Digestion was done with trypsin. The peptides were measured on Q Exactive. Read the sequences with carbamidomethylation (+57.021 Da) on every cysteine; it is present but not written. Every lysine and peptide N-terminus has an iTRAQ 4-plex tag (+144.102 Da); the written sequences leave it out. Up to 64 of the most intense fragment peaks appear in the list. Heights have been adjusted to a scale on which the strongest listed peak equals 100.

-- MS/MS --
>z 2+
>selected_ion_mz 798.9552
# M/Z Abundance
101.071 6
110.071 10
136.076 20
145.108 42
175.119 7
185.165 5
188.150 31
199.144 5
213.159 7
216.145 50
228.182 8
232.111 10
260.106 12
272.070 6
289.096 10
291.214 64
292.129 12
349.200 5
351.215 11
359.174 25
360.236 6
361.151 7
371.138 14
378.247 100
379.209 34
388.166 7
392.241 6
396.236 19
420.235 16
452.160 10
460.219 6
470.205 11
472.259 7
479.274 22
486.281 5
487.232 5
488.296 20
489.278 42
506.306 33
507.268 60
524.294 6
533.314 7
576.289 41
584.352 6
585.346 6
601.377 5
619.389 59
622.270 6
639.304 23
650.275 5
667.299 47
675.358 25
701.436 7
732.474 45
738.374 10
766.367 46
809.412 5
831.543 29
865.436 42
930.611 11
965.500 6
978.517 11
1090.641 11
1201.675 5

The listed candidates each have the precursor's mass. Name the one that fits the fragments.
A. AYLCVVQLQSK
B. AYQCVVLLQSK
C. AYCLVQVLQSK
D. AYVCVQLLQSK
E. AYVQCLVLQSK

The peptide is AYQCVVLLQSK (B). Count the b and y ions that match: 7 for A, 15 for B, 7 for C, 9 for D and 9 for E.

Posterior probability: 99%
Fragment assignments: imm(Q) at 101.07, imm(Y) at 136.08, cleaved tag at 145.11, int. VL-CO at 185.17, a1 at 188.15, int. VV at 199.14, int. VL at 213.16, b1 at 216.15, int. CV-CO at 232.11, int. CV at 260.11, int. QC at 289.10, y1 at 291.21, int. YQ at 292.13, a2 at 351.22, int. CVV at 359.17, y2-H2O at 360.24, y2 at 378.25, b2 at 379.21, int. QCV at 388.17, int. YQC at 452.16, int. CVVL at 472.26, a3 at 479.27, int. QCVV at 487.23, y3-H2O at 488.30, y3-NH3 at 489.28, y3 at 506.31, b3 at 507.27, y4-H2O at 601.38, y4 at 619.39, a4 at 639.30, b4-NH3 at 650.28, b4 at 667.30, y5 at 732.47, a5 at 738.37, b5 at 766.37, y6 at 831.54, b6 at 865.44, y7 at 930.61, b7 at 978.52, y8 at 1090.64